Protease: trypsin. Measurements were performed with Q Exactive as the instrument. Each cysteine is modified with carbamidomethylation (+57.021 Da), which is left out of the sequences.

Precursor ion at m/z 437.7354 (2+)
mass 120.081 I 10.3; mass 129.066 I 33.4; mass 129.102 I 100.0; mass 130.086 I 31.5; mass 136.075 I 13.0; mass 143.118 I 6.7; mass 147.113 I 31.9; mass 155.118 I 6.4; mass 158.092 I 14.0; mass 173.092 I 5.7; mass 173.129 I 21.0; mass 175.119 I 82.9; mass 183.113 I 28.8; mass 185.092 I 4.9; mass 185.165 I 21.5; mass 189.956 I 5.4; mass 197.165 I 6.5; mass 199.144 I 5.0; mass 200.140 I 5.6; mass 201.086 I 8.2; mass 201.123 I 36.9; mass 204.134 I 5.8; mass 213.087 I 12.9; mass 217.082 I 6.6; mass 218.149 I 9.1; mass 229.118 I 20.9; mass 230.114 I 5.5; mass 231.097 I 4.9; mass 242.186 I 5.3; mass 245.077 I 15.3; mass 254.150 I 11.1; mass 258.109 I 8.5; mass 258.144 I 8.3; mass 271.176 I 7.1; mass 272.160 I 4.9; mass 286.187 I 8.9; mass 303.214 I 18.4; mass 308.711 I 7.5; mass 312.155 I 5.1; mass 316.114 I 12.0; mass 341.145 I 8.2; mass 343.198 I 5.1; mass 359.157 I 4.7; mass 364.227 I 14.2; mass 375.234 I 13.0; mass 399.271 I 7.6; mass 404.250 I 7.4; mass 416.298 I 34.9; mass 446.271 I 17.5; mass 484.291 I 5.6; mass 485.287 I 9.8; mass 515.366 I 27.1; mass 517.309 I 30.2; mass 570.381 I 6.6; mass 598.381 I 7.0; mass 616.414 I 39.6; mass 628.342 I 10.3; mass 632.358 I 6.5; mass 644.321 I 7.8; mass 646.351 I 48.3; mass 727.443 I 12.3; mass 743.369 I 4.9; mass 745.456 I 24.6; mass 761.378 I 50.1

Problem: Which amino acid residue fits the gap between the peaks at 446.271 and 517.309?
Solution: The difference is 71.038, which corresponds to alanine (A), residue mass 71.037.

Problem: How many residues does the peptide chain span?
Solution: The peptide has 8 residues.

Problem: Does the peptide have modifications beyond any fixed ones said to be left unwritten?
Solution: Negative.

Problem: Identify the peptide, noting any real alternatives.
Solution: IDEAASIR (confidence 99%)

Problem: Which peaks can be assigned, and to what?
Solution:
ion	m/z
y1	175.119
y7	761.378
y6	646.351
a2	201.123
y5	517.309
b2	229.118
y4	446.271
y1-NH3	158.092
y3	375.234
internal DEA	316.114
internal ASI-H2O	254.150
y6-H2O	628.342
y2-NH3	271.176
internal AAS	230.114
internal AASI	343.198
y7-H2O	743.369
internal ASI	272.160
internal EAAS	359.157

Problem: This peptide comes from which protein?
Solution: Valine--tRNA ligase (valS, Q73MZ2), residues 748 to 755.

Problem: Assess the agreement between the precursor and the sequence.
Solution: With a calculated m/z of 437.7351, the error comes to +0.7 ppm.